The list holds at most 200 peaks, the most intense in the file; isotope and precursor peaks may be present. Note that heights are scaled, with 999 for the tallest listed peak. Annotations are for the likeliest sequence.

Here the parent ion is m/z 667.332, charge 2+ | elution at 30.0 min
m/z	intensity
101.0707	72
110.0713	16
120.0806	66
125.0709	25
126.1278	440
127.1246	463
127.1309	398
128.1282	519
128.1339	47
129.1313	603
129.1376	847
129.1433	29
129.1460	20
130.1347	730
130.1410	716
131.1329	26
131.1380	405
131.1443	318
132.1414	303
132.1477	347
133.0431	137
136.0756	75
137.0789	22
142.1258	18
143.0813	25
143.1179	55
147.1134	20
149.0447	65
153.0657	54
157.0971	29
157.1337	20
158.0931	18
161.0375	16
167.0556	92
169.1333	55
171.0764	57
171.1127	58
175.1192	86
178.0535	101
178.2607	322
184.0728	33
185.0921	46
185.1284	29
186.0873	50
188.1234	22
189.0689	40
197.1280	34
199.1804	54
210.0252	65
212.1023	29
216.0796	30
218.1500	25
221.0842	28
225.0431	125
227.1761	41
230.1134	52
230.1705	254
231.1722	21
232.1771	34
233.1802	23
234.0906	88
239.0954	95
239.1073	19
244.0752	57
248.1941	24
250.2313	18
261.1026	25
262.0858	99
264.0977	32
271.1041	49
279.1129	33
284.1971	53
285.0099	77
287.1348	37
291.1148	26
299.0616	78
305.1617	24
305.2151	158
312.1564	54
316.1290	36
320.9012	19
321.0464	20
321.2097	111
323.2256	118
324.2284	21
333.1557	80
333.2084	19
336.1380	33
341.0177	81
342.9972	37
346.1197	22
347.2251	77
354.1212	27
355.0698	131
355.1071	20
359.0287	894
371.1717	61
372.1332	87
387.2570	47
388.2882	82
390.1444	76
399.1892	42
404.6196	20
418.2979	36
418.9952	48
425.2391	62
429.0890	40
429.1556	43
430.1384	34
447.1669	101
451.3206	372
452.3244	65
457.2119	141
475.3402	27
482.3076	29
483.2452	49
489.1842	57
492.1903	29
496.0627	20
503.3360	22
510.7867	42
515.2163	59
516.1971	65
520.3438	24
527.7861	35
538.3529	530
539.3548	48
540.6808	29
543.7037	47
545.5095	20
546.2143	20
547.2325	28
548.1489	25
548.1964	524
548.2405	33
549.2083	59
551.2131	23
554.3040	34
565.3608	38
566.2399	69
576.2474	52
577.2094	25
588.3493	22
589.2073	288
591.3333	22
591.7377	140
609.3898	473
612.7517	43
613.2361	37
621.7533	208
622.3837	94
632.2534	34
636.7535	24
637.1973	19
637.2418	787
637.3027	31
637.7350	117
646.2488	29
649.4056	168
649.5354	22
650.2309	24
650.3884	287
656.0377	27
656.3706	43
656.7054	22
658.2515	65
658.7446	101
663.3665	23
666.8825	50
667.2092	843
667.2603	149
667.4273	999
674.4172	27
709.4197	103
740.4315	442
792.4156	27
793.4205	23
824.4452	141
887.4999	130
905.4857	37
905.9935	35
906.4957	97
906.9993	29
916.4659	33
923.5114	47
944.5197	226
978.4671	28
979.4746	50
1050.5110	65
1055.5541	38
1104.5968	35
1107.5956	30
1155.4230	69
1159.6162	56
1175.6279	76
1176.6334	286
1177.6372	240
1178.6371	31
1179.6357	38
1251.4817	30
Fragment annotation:
- y1, 451.3206
- y2, 538.3529
- y3, 609.3898
- y4, 740.4315
- y5, 887.4999
- y6, 944.5197
- b2, 262.0858
- b3, 390.1444
- b4, 447.1669
- y2-H2O, 520.3438
- y7-NH3, 1055.5541
- y7-H2O 2+, 527.7861
- b2-H2O, 244.0752
- b3-H2O, 372.1332
- b4-H2O, 429.1556
- b4-NH3, 430.1384
- b5-NH3, 577.2094
- a2, 234.0906
- int TQG, 287.1348
- int QGF, 333.1557
- int GFM, 336.1380
- Q immonium, 101.0707
- F immonium, 120.0806
- C(cam) immonium, 133.0431
- intact tag, 305.2151
- tag reporter, 126.1278
- tag reporter, 127.1246
- tag reporter, 127.1309
- tag reporter, 128.1282
- tag reporter, 128.1339
- tag reporter, 129.1313
- tag reporter, 129.1376
- tag reporter, 129.1433
- tag reporter, 129.1460
- tag reporter, 130.1347
- tag reporter, 130.1410
- tag reporter, 131.1329
- tag reporter, 131.1380
- tag reporter, 131.1443
- tag reporter, 132.1414
- tag reporter, 132.1477
- y1 isotope, 452.3244
- y2 isotope, 539.3548
Best candidate: C[Carbamidomethyl]TQGFMASK[TMTpro] (0.99)
PTMs: carbamidomethylation on C1 and a TMTpro tag on K9
Chemical formula: C50[13C]7H93N13[15N]2O17S2
Monoisotopic mass: 1332.6491 Da
Matched intensity: 43%
Bonds covered: 7 of 8
Protein: Vitronectin (Vtn, P29788)
Measured neutral mass: 1332.649 Da
Residues whose order the peaks leave open: C1-T2

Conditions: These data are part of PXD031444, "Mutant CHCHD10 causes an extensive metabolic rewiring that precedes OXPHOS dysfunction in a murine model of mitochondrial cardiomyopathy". The sample under study is from Mus musculus. Conditions of this sample: material: heart. Proteolysis: trypsin. Recorded with HCD fragmentation (instrument: Orbitrap Fusion Lumos).